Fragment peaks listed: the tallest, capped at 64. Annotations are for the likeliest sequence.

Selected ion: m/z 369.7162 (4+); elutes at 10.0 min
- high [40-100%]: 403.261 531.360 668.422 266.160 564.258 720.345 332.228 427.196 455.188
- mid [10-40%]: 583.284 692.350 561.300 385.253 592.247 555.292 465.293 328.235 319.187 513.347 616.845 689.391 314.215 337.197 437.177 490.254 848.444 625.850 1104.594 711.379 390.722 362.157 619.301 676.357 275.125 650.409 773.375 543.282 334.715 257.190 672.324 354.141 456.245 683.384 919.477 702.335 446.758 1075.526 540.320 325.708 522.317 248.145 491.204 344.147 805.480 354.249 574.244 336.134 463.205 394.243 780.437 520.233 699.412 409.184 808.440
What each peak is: 332.228 y3, 403.261 y4, 531.360 y5, 668.422 y6, 334.715 y6^2+, 805.480 y7, 446.758 y8^2+, 625.850 y11^2+, 354.249 b3, 808.440 b7, 314.215 y3-18, 385.253 y4-18, 1104.594 y10-18, 616.845 y11-18^2+, 780.437 a7, 328.235 int KAK, 337.197 int HKA, 344.147 int SHH-18, 354.141 int ESH, 362.157 int SHH, 455.188 int TESH, 465.293 int HKAK, 490.254 int SHHK
Ranking:
  PKKTESHHKAKGK, almost certain
Mods: none | Molecular formula: C64H110N22O18 | Calculated mass: 1474.8368 Da | Matched intensity: 42% | Cleavages seen: 8 of 12 | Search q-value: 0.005 | Order taken from the database: P1-K2, T4-E5, K11-K13

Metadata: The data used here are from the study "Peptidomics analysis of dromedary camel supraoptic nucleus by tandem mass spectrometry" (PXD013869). Organism(s): Camelus dromedarius. Sample conditions: run type: fraction series; material: supraoptic nucleus; setting: summer; extract: aqueous 2,5-dihydroxybenzoic acid extract, C18 HPLC fraction. The spectra come from peptides that were not subjected to protease digestion. Acquisition instrument: impact HD.